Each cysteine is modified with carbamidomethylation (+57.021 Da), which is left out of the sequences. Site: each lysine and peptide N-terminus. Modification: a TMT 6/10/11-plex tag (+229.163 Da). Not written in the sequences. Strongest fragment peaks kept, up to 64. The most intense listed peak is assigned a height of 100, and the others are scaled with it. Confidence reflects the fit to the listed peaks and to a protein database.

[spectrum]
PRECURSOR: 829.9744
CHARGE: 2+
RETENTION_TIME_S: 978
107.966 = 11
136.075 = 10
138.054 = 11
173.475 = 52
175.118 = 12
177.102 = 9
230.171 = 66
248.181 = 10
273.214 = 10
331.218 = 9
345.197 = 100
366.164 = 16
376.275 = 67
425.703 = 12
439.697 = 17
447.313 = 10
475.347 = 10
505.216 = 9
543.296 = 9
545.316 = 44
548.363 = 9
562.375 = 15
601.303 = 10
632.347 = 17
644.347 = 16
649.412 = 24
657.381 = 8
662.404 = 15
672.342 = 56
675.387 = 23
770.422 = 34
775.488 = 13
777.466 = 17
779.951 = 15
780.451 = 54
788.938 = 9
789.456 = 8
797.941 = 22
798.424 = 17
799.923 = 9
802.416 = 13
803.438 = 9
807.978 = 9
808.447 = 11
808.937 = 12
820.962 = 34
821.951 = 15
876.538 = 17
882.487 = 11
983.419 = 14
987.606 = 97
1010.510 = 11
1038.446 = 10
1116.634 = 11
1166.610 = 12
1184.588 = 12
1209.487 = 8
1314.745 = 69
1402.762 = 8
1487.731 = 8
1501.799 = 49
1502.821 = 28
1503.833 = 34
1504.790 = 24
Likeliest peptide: DPTEPIQSSVK
Chance of being right: 0.99
Modified residues: only the fixed ones | Calculated monoisotopic mass: 1657.9292 Da | Precursor mass error: +3.0 ppm | Bond coverage: 8 of 10 | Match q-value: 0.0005 | Measured neutral mass: 1657.934 Da
Peak annotations:
| m/z | ion |
|---|---|
| 376.28 | y1 |
| 475.35 | y2 |
| 562.38 | y3 |
| 649.41 | y4 |
| 777.47 | y5 |
| 987.61 | y7 |
| 1116.63 | y8 |
| 1314.75 | y10 |
| 345.20 | b1 |
| 543.30 | b3 |
| 672.34 | b4 |
| 882.49 | b6 |
| 1184.59 | b9 |
| 1166.61 | b9-H2O |
| 644.35 | a4 |
| 820.96 | p-H2O++ |
| 230.17 | tag ion |

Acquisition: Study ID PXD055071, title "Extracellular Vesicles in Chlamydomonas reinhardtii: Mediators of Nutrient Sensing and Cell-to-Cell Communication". The origin of the sample is Chlamydomonas reinhardtii. Sample conditions: material: extracellular vesicles from culture medium. The digestion used trypsin. Instrument used: Orbitrap Fusion. Fragmentation used: HCD.